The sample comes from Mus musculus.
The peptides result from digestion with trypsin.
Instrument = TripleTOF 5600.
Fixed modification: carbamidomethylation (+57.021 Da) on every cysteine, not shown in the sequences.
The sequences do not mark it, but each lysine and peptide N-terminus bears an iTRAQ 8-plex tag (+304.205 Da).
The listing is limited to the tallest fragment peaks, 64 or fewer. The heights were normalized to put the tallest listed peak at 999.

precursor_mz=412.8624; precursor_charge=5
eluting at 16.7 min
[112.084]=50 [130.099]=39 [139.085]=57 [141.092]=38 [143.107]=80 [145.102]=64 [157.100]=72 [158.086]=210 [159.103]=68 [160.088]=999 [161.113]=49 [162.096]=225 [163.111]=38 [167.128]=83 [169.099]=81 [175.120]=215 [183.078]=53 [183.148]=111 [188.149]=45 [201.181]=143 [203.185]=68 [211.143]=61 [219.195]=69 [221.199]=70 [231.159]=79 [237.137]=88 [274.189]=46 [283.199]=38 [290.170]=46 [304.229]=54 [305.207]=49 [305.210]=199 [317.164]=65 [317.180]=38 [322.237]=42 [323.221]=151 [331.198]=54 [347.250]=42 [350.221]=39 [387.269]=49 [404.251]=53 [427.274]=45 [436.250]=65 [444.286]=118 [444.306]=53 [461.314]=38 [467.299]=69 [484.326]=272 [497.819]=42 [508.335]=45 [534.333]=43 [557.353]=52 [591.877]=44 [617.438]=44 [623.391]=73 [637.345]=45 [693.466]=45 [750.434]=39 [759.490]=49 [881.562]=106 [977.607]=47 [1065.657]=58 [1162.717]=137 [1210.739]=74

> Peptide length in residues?
The peptide is 16 residues long.

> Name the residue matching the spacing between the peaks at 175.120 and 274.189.
With a residue mass of 99.068, valine (V) matches the gap of 99.069.

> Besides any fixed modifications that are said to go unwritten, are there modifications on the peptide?
No modifications to list.

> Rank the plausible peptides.
RIAPRPASGPIRPIVR
ID confidence: confident

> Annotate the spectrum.
175.120 y1 | 231.159 b1++ | 274.189 y2 | 323.221 b3++ | 387.269 y3 | 404.251 b9+++ | 461.314 b1 | 467.299 y4-NH3 | 484.326 y4 | 497.819 y9++ | 617.438 a3 | 623.391 y5-NH3 | 881.562 b5-NH3 | 977.607 y9-NH3 | 1065.657 y10 | 1162.717 y11 | 1210.739 b9

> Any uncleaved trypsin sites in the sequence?
Number missed: 1, directly after R1.